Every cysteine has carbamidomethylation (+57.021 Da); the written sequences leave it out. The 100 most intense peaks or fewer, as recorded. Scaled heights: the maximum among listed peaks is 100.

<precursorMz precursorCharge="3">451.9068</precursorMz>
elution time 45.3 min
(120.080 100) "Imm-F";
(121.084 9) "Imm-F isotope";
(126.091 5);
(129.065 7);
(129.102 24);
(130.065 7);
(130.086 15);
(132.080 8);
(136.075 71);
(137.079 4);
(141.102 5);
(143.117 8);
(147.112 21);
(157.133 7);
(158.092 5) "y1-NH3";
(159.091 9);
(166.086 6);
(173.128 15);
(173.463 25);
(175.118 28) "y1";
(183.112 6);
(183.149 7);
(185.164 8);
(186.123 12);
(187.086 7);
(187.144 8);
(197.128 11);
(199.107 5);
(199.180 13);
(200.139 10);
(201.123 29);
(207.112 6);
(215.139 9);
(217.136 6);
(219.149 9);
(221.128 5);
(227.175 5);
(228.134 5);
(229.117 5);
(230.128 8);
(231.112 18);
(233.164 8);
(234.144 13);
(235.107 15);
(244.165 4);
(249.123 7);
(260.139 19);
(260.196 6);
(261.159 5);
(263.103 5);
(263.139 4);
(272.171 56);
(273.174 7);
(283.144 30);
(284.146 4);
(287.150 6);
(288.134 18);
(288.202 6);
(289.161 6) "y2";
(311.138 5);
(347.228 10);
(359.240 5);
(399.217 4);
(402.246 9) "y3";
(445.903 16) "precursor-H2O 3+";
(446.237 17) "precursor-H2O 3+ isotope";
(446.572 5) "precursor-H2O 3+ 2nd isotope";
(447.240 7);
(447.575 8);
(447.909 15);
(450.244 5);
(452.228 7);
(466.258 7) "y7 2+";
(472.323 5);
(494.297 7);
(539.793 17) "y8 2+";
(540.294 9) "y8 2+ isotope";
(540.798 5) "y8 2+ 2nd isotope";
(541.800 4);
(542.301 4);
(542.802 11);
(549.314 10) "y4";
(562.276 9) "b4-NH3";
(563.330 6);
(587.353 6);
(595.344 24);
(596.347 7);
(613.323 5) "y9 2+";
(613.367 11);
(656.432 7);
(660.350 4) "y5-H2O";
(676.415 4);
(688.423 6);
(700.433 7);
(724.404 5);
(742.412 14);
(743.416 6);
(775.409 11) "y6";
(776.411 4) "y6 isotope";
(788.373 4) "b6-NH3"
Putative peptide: QFFRPEFLNR - 0.99
Chemical formula: C64H92N18O15
Error: -0.3 ppm
Share of listed intensity explained: 25%
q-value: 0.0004
Observed mass: 1352.699 Da

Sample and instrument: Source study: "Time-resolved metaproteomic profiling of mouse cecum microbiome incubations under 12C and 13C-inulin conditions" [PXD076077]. Cleavage enzyme: trypsin. The mass spectrometer used was Orbitrap Fusion, with HCD as the fragmentation method.